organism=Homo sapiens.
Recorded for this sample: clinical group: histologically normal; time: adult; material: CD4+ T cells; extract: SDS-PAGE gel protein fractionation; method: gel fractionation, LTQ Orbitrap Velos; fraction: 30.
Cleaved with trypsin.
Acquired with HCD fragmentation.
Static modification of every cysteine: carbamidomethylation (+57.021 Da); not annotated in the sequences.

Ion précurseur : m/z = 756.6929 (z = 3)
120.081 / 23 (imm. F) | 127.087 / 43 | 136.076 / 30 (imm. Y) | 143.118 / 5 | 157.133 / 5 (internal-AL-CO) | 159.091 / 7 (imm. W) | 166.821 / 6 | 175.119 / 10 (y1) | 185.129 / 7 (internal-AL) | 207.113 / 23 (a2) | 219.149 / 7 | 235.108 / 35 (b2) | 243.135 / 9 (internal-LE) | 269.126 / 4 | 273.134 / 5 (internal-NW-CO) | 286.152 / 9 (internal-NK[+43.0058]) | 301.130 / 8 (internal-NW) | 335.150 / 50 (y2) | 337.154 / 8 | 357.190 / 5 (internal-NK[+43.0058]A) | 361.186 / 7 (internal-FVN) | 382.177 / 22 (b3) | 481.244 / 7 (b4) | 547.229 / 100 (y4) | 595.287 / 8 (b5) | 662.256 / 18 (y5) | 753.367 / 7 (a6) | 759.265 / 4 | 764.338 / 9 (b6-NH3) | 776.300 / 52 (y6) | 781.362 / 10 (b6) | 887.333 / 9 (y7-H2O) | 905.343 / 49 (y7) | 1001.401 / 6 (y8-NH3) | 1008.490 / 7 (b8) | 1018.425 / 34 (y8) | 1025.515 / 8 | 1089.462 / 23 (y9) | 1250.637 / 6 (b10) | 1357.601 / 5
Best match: YAFVNWINK[+43.0058]ALENDPDCR (0.99)
Modifications: carbamylation on K9
Calculated mass: 2267.0430 Da
Error: +6.1 ppm
Matched intensity: 87%
Cleavages seen: 14 of 17
Measured neutral mass: 2267.057 Da
Residues the ladder does not order: Y1-A2, I7-N8, P15-D16